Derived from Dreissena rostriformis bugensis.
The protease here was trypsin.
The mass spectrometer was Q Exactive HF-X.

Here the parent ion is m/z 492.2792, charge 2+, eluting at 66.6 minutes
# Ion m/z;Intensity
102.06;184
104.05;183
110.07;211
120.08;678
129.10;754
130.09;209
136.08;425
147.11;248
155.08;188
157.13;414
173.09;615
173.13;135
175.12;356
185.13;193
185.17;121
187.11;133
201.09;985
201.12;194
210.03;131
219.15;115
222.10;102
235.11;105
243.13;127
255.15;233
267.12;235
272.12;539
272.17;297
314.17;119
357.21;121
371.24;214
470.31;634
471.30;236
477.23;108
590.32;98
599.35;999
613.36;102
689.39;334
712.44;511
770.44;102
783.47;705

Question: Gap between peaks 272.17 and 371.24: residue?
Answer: The match is valine (V): gap 99.07, residue mass 99.07.

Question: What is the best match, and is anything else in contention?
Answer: {"AEALEVVPR": 0.99}

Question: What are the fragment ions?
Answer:
ion	m/z
y1	175.12
y2	272.17
y3	371.24
y4	470.31
y5	599.35
y6	712.44
y7	783.47
b2	201.09
b3	272.12
y2-NH3	255.15
a2	173.09
int. AL-CO	157.13
int. AL	185.13
int. LE	243.13
int. EAL	314.17
immonium E	102.06

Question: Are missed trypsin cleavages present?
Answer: No missed cleavages.

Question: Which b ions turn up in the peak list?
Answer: b2 and b3.